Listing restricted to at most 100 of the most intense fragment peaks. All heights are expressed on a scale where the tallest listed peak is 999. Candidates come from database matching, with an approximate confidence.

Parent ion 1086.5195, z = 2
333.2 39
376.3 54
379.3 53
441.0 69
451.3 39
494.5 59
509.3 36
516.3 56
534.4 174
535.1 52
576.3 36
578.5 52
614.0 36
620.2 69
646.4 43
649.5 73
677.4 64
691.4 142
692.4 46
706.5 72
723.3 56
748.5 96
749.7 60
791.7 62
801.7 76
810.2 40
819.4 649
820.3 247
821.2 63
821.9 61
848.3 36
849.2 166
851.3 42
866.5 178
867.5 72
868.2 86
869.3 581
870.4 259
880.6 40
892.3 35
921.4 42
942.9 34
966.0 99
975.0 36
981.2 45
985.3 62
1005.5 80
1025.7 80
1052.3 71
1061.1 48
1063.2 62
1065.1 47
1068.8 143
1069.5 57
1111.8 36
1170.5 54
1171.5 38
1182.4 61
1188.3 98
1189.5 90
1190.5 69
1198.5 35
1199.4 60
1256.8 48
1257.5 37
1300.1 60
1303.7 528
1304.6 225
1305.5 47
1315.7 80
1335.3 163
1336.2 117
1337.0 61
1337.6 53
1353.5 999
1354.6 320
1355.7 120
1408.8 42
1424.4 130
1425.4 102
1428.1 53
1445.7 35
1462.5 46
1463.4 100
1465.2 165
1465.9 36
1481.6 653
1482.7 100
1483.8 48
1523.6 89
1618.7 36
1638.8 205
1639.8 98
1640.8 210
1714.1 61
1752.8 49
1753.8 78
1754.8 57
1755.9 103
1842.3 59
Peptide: VIIDLHGAPGSQN(deam)GYDNSGQ(deam)K (0.75); or VIIDLHGAPGSQN(deam)GYDN(deam)SGQK (0.20)
Positional isomers that this scan does not fully resolve.
Protein match: Glycoside hydrolase family 5 protein (M408DRAFT_327240, A0A0C2XSA6)
Protein positions: 161-181
Organism: Serendipita vermifera
Precursor neutral mass: 2171.024 Da
Annotated peaks (first sequence):
y3	333.2
y5	534.4
y13 2+	677.4
b6	691.4
b6 13C	692.4
b7	748.5
b8	819.4
b8 13C	820.3
y8-H2O	851.3
y17 2+	866.5
y8	869.3
y8 13C	870.4
y11-NH3	1182.4
y11	1199.4
b13	1303.7
b13 13C	1304.6
y13	1353.5
y13 13C	1354.6
y14	1424.4
y14 13C	1425.4
y15	1481.6
y15 13C	1482.7
y16	1618.7
b16	1638.8
b16 13C	1639.8
b17	1752.8

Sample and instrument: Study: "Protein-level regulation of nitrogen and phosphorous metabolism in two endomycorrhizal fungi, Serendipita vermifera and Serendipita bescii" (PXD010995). The specimen is from Serendipita vermifera MAFF 305830. Recorded for this sample: method: 2D LC-MS/MS, LTQ Orbitrap. The digest was prepared with trypsin. The fragment scans are low resolution (about ±0.5 m/z).